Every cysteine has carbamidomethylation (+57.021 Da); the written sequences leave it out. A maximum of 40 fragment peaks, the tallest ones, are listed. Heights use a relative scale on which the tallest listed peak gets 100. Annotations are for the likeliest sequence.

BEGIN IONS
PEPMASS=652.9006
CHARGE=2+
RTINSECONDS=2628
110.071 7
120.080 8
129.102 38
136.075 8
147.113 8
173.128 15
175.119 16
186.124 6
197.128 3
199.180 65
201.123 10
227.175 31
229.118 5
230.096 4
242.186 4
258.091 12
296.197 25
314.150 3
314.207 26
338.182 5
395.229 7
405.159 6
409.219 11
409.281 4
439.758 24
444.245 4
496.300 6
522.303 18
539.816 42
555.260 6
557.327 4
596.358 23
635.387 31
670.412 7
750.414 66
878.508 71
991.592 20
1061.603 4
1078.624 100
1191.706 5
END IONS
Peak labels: 175.119 y1 +R; 338.182 y2 +Y; 409.219 y3 +A; 522.303 y4 +I; 635.387 y5 +I; 750.414 y6 +D; 878.508 y7 +K; 439.758 y7++; 991.592 y8 +I; 496.300 y8++; 1078.624 y9 +S; 539.816 y9++; 1191.706 y10 +I; 596.358 y10++; 227.175 b2 +II; 314.207 b3 +S; 670.412 b6 +IKD; 1061.603 y9-NH3; 296.197 b3-H2O; 409.281 b4-H2O; 557.327 b10-NH3++; 199.180 a2; 173.128 int(IS-CO); 201.123 int(IS); 229.118 int(DI); 242.186 int(IK); 444.245 int(SIKD); 136.075 Y immonium
Matches:
1) IISIKDIIAYR [secure, 99%]
Modifications: none
Molecular formula: C61H105N15O16
Error: +0.2 ppm
Matched intensity: 86%
Organism: Prevotella intermedia
Observed mass: 1303.787 Da
Stretches of unproven order: none

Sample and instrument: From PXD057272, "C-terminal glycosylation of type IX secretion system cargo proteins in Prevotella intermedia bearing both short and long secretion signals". Sample: Prevotella intermedia ATCC 25611 = DSM 20706. Experimental condition: strain: ATCC 25611; medium: brain-heart infusion and tryptic soy broth with hemin, vitamin K and cysteine; time: 24 h growth. Proteolysis was carried out with trypsin. Instrument of acquisition: Orbitrap Fusion Lumos.